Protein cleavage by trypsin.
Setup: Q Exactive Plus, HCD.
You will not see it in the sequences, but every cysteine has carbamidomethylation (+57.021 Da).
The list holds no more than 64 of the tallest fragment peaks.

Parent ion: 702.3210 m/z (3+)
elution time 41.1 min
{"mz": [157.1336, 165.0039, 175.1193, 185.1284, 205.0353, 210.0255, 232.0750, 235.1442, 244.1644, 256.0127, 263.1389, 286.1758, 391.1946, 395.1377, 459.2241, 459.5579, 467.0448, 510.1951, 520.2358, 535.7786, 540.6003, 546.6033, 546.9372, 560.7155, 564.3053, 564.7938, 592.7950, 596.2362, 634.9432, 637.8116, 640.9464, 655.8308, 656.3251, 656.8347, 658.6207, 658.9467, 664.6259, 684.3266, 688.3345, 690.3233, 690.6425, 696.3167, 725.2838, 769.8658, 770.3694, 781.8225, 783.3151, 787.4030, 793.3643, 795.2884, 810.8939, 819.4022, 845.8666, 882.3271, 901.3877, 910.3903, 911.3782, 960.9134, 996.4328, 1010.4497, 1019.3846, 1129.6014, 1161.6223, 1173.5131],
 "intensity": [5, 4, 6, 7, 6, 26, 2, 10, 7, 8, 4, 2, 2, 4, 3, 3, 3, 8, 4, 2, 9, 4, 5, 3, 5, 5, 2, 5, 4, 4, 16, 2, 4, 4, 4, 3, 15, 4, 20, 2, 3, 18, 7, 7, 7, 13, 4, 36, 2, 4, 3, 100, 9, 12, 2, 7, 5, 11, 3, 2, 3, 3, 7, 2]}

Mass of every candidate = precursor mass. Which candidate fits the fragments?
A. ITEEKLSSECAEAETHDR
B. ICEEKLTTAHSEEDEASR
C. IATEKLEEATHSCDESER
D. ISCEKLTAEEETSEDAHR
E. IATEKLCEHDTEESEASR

C, namely IATEKLEEATHSCDESER. b and y ions matched: 2 for A, 2 for B, 20 for C, 3 for D and 9 for E.

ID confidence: 99%
Peak assignments: p-18^3 (696.32) | y16^3 (640.95) | y17^3 (664.63) | y13^2 (781.82) | y7 (882.33) | y16^2 (960.91) | y14^2 (845.87) | y8^2 (510.20) | b2 (185.13) | y15^2 (910.39) | y12^2 (725.28) | y1 (175.12) | a2 (157.13) | y10^2 (596.24) | y4 (520.24) | y6 (795.29) | y8 (1019.38) | y17^2 (996.43) | y9^2 (560.72) | b3 (286.18) | b16^2 (901.39) | b14^2 (793.36) | b12^2 (655.83) | y3 (391.19)